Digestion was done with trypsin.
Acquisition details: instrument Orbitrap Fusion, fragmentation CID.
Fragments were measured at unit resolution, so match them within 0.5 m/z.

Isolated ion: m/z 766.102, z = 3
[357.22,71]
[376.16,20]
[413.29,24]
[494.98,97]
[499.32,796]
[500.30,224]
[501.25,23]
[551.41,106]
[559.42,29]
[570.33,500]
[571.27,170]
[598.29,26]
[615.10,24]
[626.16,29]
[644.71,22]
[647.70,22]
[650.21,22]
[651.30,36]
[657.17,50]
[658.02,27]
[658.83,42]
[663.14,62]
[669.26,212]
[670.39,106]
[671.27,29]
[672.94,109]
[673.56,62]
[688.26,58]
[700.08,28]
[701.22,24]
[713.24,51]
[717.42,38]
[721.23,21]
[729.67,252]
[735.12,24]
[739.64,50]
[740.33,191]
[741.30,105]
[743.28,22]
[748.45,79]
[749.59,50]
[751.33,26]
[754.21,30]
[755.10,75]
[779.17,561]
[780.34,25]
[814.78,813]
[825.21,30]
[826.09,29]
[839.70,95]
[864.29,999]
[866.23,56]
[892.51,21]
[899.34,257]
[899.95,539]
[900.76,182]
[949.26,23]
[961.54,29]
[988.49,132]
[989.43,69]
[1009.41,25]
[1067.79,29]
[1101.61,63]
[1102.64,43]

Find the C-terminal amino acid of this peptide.
The residue is arginine (R).

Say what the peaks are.
- y4, 499.32
- y5 +A, 570.33
- y6 +V, 669.26
- y7 +A, 740.33
- y8 +V, 839.70
- b7, 988.49
- b7(2+), 494.98
- b8 +I, 1101.61
- b8(2+), 551.41
- b10(2+) +QD, 672.94
- b11(2+) +L, 729.67
- b12(2+) +V, 779.17
- b13(2+) +A, 814.78
- b14(2+) +V, 864.29
- b15(2+) +A, 899.95
- y4 13C, 500.30
- y5 13C, 571.27
- y6 13C, 670.39
- y7 13C, 741.30
- b7 13C, 989.43
- b8 13C, 1102.64

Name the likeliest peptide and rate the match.
(tmt)-ELANPAYIQDLVAVAPNLR
P(correct): 99%

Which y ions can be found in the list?
y4, y5, y6, y7 and y8.

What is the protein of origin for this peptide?
F-box domain-containing protein (PAPYR_4700, A0ABQ8UPY0), residues 304 to 322.

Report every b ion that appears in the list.
b7, b8, b10, b11, b12, b13, b14 and b15.

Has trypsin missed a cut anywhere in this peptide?
No.